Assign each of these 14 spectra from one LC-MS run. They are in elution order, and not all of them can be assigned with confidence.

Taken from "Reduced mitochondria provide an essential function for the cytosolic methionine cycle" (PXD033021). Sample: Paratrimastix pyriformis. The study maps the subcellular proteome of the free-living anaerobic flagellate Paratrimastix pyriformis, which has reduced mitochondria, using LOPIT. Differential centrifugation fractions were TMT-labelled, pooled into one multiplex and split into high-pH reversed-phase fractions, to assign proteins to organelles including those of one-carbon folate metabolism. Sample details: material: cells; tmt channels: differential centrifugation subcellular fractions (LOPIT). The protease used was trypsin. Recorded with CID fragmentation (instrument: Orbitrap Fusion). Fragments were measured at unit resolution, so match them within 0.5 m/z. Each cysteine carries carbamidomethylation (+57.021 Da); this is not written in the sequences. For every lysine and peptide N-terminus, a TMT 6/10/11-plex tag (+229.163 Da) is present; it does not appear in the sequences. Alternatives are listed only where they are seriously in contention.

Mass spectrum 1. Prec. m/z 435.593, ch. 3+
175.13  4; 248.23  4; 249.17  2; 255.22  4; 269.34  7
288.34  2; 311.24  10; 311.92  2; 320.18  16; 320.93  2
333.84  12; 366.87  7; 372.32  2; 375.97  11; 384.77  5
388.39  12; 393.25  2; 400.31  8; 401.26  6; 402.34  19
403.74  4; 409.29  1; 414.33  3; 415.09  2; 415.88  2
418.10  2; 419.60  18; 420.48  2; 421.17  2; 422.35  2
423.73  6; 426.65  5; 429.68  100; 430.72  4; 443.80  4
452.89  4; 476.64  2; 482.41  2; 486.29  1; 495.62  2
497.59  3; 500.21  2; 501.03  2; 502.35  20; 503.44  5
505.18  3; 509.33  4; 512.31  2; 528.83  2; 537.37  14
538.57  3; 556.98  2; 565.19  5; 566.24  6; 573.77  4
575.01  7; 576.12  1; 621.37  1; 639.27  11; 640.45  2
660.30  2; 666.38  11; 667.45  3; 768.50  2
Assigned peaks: 175.13 (y1) | 288.34 (y2) | 311.24 (y5-H2O^2) | 320.18 (y5^2) | 333.84 (b4^2) | 375.97 (y6-H2O^2) | 384.77 (y6^2) | 400.31 (b2) | 402.34 (b5^2) | 429.68 (prec-H2O^3) | 452.89 (b6^2) | 502.35 (y4) | 503.44 (y4 isotope) | 537.37 (b3) | 639.27 (y5) | 640.45 (y5 isotope) | 666.38 (b4) | 667.45 (b4 isotope) | 768.50 (y6)
Call: GLHEHTILR
Confidence in the match: 99%
Calculated mass: 1303.7564 Da
From protein: Glutamine synthetase (PAPYR_6825, A0ABQ8UJ02)
Taxon: Paratrimastix pyriformis
Measured neutral mass: 1303.757 Da

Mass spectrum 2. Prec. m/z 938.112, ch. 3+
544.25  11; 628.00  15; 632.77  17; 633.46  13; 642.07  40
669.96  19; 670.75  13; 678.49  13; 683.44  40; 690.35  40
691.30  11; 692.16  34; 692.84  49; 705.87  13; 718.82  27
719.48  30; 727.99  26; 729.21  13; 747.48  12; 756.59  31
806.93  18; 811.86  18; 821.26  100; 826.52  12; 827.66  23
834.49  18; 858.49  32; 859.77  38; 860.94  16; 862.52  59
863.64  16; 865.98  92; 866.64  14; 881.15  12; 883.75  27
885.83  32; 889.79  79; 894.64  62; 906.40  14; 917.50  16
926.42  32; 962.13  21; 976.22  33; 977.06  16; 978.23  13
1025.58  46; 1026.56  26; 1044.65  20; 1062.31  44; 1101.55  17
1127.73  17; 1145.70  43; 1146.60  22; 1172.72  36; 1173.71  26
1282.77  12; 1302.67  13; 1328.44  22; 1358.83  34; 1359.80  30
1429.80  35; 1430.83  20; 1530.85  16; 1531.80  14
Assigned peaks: 544.25 (b3) | 642.07 (b9^2) | 683.44 (b10-H2O^2) | 690.35 (y4) | 691.30 (y4 isotope) | 727.99 (b11^2) | 747.48 (b12-H2O^2) | 756.59 (b12^2) | 821.26 (b13^2) | 827.66 (b18^3) | 834.49 (y13^2) | 858.49 (b6) | 862.52 (y6) | 863.64 (y6 isotope) | 865.98 (b19^3) | 889.79 (b20^3) | 894.64 (b14^2) | 976.22 (b15^2) | 1025.58 (y7) | 1044.65 (b7) | 1062.31 (b17^2) | 1145.70 (b8) | 1146.60 (b8 isotope) | 1172.72 (y8) | 1173.71 (y8 isotope) | 1282.77 (b9) | 1358.83 (y10) | 1359.80 (y10 isotope) | 1429.80 (y11) | 1430.83 (y11 isotope) | 1530.85 (y12) | 1531.80 (y12 isotope)
Call: GEQQGEWTHTAGEFYGDKDAQ
Confidence in the match: 99%
Calculated mass: 2811.3142 Da
From protein: Calnexin 1 (PAPYR_8154, A0ABQ8UFE8)
Taxon: Paratrimastix pyriformis
Measured neutral mass: 2811.314 Da

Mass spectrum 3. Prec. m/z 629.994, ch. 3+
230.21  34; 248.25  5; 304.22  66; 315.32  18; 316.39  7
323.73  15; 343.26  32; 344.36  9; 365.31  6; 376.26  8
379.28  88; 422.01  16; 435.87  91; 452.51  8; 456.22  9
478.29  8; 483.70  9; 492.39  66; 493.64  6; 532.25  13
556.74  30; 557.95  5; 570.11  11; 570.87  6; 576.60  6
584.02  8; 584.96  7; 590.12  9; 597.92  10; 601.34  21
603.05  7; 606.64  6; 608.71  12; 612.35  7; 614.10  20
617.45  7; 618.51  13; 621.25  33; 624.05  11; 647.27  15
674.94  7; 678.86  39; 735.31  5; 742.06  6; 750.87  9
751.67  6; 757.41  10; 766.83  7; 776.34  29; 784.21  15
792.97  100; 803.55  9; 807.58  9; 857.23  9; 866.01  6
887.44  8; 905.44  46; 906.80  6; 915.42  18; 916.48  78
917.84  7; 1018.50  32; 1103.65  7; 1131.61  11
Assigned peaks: 304.22 (y2) | 315.32 (b3^2) | 379.28 (b4^2) | 435.87 (b5^2) | 492.39 (b6^2 or b2) | 532.25 (y4) | 556.74 (b7^2) | 601.34 (a3) | 621.25 (b8^2) | 624.05 (prec-H2O^3) | 647.27 (y5) | 678.86 (b9^2) | 735.31 (b10^2) | 757.41 (b4) | 776.34 (y6) | 792.97 (b11^2) | 887.44 (y7-H2O) | 905.44 (y7) | 1018.50 (y8) | 1131.61 (y9)
Call: VYHQLLQ[Deamidated]EDIDER
Confidence in the match: 99%
Calculated mass: 1886.9577 Da
Measured neutral mass: 1886.960 Da

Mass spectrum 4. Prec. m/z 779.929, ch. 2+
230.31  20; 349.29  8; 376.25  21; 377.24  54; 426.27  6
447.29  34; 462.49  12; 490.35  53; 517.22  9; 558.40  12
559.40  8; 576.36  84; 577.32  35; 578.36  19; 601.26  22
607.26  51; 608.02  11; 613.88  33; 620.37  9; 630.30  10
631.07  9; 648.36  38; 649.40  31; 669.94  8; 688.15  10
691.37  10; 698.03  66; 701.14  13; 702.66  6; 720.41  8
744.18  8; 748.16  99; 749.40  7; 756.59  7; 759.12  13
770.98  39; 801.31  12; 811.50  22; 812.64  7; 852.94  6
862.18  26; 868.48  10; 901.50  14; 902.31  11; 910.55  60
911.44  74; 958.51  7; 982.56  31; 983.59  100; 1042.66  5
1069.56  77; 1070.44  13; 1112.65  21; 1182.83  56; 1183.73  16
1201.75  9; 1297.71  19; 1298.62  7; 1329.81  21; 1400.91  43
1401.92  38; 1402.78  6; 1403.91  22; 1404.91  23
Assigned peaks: 349.29 (a1) | 376.25 (y1) | 377.24 (b1) | 447.29 (y2) | 490.35 (b2) | 558.40 (y3-H2O) | 576.36 (y3) | 620.37 (a4) | 630.30 (b4-H2O) | 648.36 (b4) | 691.37 (y4) | 770.98 (prec-H2O^2) | 811.50 (b5) | 812.64 (b5 isotope) | 868.48 (b6) | 911.44 (y6) | 982.56 (y7) | 983.59 (b7) | 1069.56 (y8) | 1070.44 (y8 isotope) | 1112.65 (b8)
Call: FISAYGDQ[Deamidated]AK
Confidence in the match: 99%
Calculated mass: 1557.8445 Da
From protein: Vesicle-associated membrane protein 7B (PAPYR_5991, A0ABQ8UK34)
Taxon: Paratrimastix pyriformis
Measured neutral mass: 1557.843 Da

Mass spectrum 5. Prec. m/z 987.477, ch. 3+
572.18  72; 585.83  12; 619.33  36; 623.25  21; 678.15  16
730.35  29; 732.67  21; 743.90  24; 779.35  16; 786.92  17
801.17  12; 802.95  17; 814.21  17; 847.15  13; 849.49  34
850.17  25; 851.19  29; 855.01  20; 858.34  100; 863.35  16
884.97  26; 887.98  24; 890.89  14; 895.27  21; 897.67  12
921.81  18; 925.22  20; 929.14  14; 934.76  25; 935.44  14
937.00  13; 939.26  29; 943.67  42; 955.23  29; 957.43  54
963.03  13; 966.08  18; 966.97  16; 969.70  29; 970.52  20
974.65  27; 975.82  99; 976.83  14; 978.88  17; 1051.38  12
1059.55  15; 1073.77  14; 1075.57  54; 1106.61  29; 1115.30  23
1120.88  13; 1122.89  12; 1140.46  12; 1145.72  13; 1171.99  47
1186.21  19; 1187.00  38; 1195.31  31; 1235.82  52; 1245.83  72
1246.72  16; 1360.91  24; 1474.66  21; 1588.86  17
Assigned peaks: 572.18 (b3) | 619.33 (y6) | 623.25 (y12^2) | 730.35 (b5) | 743.90 (b11^2) | 801.17 (b12^2) | 849.49 (b13-H2O^2) | 858.34 (b13^2) | 863.35 (y16^2) | 943.67 (b15^2) | 957.43 (b7) | 974.65 (y9) | 1059.55 (y19^2) | 1075.57 (y10) | 1115.30 (b18^2) | 1171.99 (b19^2) | 1195.31 (y22^2) | 1235.82 (b9) | 1245.83 (y12) | 1246.72 (y12 isotope) | 1474.66 (y14) | 1588.86 (y15)
Call: LNDGTINYDHNNDGLTNQLGGCVAR
Confidence in the match: 99%
Calculated mass: 2959.4045 Da
From protein: L-type lectin-like domain-containing protein (PAPYR_3401, A0ABQ8URN2)
Taxon: Paratrimastix pyriformis
Measured neutral mass: 2959.409 Da

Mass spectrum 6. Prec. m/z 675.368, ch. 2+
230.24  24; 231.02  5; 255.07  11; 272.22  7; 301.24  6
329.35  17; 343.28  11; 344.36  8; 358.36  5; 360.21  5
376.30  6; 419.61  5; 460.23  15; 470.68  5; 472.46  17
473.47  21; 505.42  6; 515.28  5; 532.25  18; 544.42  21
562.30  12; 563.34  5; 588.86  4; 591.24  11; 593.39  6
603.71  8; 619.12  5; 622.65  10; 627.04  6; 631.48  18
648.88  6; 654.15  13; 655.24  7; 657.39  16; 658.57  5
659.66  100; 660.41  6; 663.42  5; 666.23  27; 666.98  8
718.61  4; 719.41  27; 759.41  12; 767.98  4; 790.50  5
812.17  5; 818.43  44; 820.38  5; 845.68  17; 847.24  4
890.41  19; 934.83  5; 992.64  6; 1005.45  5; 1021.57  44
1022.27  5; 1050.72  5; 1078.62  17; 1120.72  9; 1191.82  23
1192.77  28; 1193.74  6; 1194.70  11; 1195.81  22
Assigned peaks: 255.07 (y2-NH3) | 272.22 (y2) | 301.24 (a1) | 329.35 (b1) | 460.23 (b2) | 515.28 (y4-NH3) | 532.25 (y4) | 591.24 (b3) | 631.48 (y5) | 666.23 (prec-H2O^2) | 719.41 (b4) | 759.41 (y6) | 790.50 (a5) | 818.43 (b5) | 890.41 (y7) | 1021.57 (y8) | 1078.62 (b7)
Call: VMMQVPYPR
Confidence in the match: 99%
Calculated mass: 1348.7198 Da
From protein: TM2 domain-containing protein (PAPYR_5577, A0ABQ8UH91)
Taxon: Paratrimastix pyriformis
Measured neutral mass: 1348.721 Da

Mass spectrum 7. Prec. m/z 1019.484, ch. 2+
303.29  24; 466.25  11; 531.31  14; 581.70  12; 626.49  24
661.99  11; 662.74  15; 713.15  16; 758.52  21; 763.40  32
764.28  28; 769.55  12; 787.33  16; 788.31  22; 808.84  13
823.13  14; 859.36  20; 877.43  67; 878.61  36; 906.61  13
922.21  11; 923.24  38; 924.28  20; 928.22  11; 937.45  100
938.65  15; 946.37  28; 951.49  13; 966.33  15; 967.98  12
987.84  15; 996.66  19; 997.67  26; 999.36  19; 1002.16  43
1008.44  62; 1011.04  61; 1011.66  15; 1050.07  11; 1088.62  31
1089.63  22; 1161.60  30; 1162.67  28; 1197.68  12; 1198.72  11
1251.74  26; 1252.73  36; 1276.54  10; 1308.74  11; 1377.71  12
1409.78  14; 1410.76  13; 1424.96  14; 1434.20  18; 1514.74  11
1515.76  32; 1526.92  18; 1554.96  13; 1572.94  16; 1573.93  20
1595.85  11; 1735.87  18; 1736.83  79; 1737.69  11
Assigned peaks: 303.29 (y2 or a1) | 466.25 (y3) | 531.31 (b3) | 763.40 (b5) | 787.33 (y6) | 859.36 (b6-H2O) | 877.43 (b6) | 878.61 (b6 isotope) | 1088.62 (b8) | 1089.63 (b8 isotope) | 1161.60 (y9) | 1251.74 (b9) | 1308.74 (b10) | 1409.78 (b11) | 1410.76 (b11 isotope) | 1554.96 (b12-H2O) | 1572.94 (b12) | 1573.93 (b12 isotope) | 1735.87 (b13)
Call: TLSMTNPNYGTYYHF
Confidence in the match: 99%
Calculated mass: 2036.9505 Da
From protein: Tenascin (PAPYR_951, A0ABQ8UT77)
Taxon: Paratrimastix pyriformis
Measured neutral mass: 2036.953 Da

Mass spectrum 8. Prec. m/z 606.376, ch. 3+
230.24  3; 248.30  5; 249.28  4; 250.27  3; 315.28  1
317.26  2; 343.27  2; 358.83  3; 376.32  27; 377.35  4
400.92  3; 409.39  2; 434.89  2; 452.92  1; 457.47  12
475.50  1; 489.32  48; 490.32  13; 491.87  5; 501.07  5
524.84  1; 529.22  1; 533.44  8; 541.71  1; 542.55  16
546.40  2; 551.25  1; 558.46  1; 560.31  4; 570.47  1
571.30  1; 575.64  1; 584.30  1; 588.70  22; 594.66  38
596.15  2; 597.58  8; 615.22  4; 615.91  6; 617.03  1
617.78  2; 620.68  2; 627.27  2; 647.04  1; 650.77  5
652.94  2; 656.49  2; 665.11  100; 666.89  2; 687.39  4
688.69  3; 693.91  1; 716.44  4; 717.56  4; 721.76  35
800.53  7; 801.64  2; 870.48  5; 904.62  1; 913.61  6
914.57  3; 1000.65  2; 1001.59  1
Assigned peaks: 358.83 (y4^2) | 376.32 (y1) | 377.35 (y1 isotope) | 457.47 (b6^2) | 489.32 (y2) | 490.32 (y2 isotope) | 491.87 (b7-H2O^2) | 542.55 (b8-H2O^2) | 665.11 (b10^2) | 687.39 (b4) | 716.44 (y4) | 721.76 (b11^2) | 904.62 (y6) | 913.61 (b6) | 914.57 (b6 isotope) | 1000.65 (b7) | 1001.59 (b7 isotope)
Call: QSIQ[Deamidated]ILSTQVLK
Confidence in the match: 90%
Alternatives: Q[Deamidated]SIQILSTQVLK, 10%
Calculated mass: 1816.1075 Da
From protein: 60S ribosomal protein L18a (PAPYR_6973, A0ABQ8UL49)
Taxon: Paratrimastix pyriformis
Measured neutral mass: 1816.106 Da

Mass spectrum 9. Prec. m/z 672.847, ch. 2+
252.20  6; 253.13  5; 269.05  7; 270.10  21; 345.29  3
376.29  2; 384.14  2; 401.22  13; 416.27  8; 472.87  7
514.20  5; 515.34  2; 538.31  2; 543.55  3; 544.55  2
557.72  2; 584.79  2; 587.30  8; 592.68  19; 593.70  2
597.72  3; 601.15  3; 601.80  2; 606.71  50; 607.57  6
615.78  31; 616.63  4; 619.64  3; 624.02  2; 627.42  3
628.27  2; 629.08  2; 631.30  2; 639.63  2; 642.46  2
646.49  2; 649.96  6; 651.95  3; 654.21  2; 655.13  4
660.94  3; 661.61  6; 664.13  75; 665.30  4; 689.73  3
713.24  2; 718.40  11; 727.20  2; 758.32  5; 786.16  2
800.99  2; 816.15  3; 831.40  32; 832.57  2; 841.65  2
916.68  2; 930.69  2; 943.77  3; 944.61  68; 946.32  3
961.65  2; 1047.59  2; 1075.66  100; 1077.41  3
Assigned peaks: 252.20 (y2-H2O) | 270.10 (y2) | 345.29 (b1) | 384.14 (y3-NH3) | 401.22 (y3) | 514.20 (y4) | 515.34 (y4 isotope) | 587.30 (b3) | 606.71 (b8^2) | 627.42 (y5) | 664.13 (prec-H2O^2) | 718.40 (b4) | 758.32 (y6) | 831.40 (b5) | 832.57 (b5 isotope) | 944.61 (b6) | 1075.66 (b7)
Call: DLEMLLMHN
Confidence in the match: 99%
Calculated mass: 1343.6780 Da
From protein: Ribosomal protein L32 (PAPYR_203, A0ABQ8UV44)
Taxon: Paratrimastix pyriformis
Measured neutral mass: 1343.679 Da

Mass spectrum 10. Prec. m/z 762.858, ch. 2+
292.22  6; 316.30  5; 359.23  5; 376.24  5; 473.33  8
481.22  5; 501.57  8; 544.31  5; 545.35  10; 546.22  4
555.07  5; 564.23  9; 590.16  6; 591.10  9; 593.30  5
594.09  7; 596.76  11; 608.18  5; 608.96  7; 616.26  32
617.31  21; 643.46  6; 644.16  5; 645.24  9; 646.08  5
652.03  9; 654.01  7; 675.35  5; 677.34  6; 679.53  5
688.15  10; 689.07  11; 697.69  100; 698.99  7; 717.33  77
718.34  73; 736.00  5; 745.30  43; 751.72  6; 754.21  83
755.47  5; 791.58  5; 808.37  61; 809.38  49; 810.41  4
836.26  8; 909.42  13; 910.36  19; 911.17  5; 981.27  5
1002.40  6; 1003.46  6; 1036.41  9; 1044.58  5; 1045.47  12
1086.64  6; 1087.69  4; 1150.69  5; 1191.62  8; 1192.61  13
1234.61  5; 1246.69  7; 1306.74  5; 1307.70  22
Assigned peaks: 316.30 (y3-H2O) | 359.23 (b1) | 481.22 (y4) | 545.35 (b2) | 546.22 (b2 isotope) | 616.26 (b3) | 717.33 (b4) | 754.21 (prec-H2O^2) | 808.37 (y7) | 909.42 (y8) | 1044.58 (b7) | 1191.62 (b8) | 1306.74 (b9)
Call: EWATPDDFDSL
Confidence in the match: 99%
Calculated mass: 1523.6983 Da
From protein: E3 ubiquitin-protein ligase HERC2 (PAPYR_6903, A0ABQ8UH86)
Taxon: Paratrimastix pyriformis
Measured neutral mass: 1523.701 Da

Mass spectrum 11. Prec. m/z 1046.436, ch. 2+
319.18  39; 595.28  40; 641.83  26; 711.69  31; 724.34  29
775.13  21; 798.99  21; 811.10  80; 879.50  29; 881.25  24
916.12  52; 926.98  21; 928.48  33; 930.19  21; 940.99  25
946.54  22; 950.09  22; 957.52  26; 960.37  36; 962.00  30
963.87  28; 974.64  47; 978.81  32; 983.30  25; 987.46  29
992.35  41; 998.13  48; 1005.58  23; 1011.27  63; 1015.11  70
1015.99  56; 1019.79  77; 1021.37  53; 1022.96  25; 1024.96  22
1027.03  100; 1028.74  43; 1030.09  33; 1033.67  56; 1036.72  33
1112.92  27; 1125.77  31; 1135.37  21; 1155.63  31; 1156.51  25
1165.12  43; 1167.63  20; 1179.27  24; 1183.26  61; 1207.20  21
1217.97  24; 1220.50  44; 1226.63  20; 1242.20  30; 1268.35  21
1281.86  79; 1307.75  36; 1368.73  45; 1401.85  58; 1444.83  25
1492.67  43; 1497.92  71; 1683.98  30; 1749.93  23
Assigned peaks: 595.28 (y5) | 724.34 (y6) | 1281.86 (b9) | 1368.73 (b10) | 1492.67 (y13) | 1497.92 (b11) | 1683.98 (b12)
Call: WIASCDDGFSEWDGAM[Oxidation]
Confidence in the match: 75%
Alternatives: anything else, 25%
Measured neutral mass: 2090.857 Da

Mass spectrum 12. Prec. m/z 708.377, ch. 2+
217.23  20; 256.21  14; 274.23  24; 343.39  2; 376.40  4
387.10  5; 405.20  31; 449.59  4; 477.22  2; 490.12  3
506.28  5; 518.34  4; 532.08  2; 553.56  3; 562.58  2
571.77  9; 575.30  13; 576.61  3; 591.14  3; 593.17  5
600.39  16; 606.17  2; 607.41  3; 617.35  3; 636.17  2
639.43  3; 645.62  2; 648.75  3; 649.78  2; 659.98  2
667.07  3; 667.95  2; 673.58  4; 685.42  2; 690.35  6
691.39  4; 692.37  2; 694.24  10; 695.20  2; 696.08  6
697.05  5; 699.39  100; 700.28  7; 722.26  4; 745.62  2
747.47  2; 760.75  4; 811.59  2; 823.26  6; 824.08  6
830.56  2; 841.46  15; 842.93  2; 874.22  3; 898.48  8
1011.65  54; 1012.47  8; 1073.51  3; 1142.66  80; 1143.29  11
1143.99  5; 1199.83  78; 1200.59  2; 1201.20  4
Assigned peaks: 217.23 (y2) | 256.21 (y3-H2O) | 274.23 (y3) | 343.39 (b1) | 387.10 (y4-H2O) | 405.20 (y4) | 518.34 (y5) | 575.30 (y6 or b3-H2O) | 694.24 (b4) | 695.20 (b4 isotope) | 699.39 (prec-H2O^2) | 722.26 (y7) | 841.46 (b5) | 898.48 (b6) | 1011.65 (b7) | 1012.47 (b7 isotope) | 1073.51 (y10) | 1142.66 (b8) | 1199.83 (b9)
Call: ISYTFGLMGPT
Confidence in the match: 99%
Calculated mass: 1414.7369 Da
From protein: Narbonolide/10-deoxymethynolide synthase PikA1 (PAPYR_8948, A0ABQ8U9J5)
Taxon: Paratrimastix pyriformis
Measured neutral mass: 1414.739 Da

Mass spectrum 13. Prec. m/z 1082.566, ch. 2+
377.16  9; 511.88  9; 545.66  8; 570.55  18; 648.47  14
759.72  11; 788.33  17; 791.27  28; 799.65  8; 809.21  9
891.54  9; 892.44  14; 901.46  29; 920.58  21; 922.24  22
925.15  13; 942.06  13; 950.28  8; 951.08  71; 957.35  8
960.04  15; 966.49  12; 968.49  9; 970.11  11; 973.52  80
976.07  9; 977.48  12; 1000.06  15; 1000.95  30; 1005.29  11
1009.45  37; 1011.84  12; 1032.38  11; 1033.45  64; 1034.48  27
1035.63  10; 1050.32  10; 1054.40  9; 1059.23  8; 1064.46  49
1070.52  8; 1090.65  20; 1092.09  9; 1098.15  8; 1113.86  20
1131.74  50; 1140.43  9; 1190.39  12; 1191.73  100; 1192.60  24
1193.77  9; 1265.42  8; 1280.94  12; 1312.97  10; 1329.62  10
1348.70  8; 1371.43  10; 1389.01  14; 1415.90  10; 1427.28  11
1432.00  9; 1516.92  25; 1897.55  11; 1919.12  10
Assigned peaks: 648.47 (y6) | 920.58 (b6) | 973.52 (y9) | 1090.65 (b8) | 1131.74 (y11) | 1191.73 (b9) | 1192.60 (b9 isotope) | 1516.92 (b12) | 1919.12 (b16)
Call: FLSDVELGTPEVSESVVQ
Confidence in the match: 90%
Calculated mass: 2163.1150 Da
From protein: Dynein heavy chain 17 (PAPYR_7802, A0ABQ8UEL3)
Taxon: Paratrimastix pyriformis
Measured neutral mass: 2163.117 Da

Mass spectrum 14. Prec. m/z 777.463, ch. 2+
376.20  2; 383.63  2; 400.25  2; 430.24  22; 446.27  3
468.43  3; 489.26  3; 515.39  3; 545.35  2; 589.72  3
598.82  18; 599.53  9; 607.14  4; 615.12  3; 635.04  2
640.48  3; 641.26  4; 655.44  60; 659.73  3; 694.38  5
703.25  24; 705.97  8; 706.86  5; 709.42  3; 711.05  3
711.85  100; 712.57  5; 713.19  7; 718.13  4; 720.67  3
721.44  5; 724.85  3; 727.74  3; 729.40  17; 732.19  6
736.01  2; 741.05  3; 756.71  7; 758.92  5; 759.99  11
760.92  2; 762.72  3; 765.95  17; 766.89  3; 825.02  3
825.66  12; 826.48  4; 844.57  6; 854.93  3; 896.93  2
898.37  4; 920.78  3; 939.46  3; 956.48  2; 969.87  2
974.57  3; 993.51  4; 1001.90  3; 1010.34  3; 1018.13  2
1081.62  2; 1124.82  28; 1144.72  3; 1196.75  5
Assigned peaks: 430.24 (b2) | 729.40 (b5) | 825.66 (y7) | 1124.82 (y10) | 1196.75 (b9)
Call: SIPAMPLQELIL
Confidence in the match: 99%
Calculated mass: 1552.9101 Da
From protein: CDT1 Geminin-binding domain-containing protein (PAPYR_1409, A0ABQ8USV4)
Taxon: Paratrimastix pyriformis
Measured neutral mass: 1552.911 Da